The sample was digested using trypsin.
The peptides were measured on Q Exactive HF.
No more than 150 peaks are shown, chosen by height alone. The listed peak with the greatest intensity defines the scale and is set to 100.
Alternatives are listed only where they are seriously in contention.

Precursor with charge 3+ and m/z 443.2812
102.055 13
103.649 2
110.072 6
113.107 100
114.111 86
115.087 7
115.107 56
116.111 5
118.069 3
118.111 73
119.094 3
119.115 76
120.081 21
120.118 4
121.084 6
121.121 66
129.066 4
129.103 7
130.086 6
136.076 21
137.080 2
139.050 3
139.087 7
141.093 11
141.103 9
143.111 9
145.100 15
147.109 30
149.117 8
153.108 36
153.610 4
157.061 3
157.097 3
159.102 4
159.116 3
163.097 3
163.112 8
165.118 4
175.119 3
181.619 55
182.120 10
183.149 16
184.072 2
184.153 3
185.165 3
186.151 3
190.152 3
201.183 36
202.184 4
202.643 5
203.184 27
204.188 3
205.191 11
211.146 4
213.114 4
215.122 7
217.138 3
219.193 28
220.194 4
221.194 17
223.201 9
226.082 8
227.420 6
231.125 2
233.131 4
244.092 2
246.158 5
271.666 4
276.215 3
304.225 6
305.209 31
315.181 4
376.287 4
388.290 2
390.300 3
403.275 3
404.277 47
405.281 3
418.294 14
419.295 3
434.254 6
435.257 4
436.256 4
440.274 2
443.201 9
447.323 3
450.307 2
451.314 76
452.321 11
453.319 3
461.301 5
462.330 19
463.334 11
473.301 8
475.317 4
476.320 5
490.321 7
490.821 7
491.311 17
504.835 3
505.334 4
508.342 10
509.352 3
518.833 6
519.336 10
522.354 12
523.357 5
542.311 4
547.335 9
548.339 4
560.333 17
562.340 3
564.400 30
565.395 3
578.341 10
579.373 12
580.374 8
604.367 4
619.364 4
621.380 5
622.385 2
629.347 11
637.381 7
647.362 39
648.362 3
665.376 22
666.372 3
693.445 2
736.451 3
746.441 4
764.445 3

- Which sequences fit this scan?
  [iTRAQ8plex]-VSSSVLK[iTRAQ8plex]
Est. probability: 99%

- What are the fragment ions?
  113.107 tag reporter, 114.111 tag reporter, 115.107 tag reporter, 116.111 tag reporter, 118.111 tag reporter, 119.115 tag reporter, 120.118 tag reporter, 121.121 tag reporter, 305.209 intact tag, 376.287 a1, 404.277 b1, 405.281 b1 M+1, 451.314 y1, 452.321 y1 M+1, 473.301 b2-H2O, 491.311 b2, 560.333 b3-H2O, 564.400 y2, 578.341 b3, 637.381 a4, 647.362 b4-H2O, 648.362 b4-H2O M+1, 665.376 b4, 736.451 a5, 746.441 b5-H2O, 764.445 b5

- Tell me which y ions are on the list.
  y1 and y2.